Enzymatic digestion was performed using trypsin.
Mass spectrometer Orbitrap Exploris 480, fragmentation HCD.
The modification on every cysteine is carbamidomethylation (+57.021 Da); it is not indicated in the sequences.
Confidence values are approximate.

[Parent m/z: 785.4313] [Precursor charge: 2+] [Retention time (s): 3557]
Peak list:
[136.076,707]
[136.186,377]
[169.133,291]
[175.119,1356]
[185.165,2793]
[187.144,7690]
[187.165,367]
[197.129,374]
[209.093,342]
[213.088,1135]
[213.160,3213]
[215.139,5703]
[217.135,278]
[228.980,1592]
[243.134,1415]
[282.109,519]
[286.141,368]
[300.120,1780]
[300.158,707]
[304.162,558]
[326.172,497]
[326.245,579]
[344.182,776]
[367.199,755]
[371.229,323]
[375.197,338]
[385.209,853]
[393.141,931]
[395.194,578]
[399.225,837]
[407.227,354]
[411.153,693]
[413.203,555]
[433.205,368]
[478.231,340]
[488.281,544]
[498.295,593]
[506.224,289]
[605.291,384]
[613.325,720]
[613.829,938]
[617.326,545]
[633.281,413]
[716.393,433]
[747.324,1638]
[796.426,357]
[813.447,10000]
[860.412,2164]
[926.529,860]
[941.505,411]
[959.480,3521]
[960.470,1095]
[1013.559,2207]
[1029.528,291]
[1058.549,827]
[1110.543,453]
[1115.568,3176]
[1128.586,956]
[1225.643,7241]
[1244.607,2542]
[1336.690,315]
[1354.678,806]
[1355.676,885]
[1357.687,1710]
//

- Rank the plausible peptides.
  LVIEGVVLNAEEER, probability 99%

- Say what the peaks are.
  959.480 → y8+
213.160 → b2+
1115.568 → y10+
185.165 → a2+
1244.607 → y11+
860.412 → y7+
1357.687 → y12+
747.324 → y6+
175.119 → y1+
385.209 → internal EGVV
399.225 → internal VIEG
1058.549 → y9+
300.158 → internal IEG
326.245 → b3+
304.162 → y2+
633.281 → y5+
286.141 → internal EGV
433.205 → y3+
Another precursor seems to contribute: TLEPDSLPVELAER (2+), giving b2+ 215.139, b3+ 344.182, y3+ 375.197, y4+ 488.281, y5+ 617.326, y6+ 716.393, y7+ 813.447, y8+ 926.529, y9+ 1013.559, y10+ 1128.586, y11+ 1225.643, y12+ 1354.678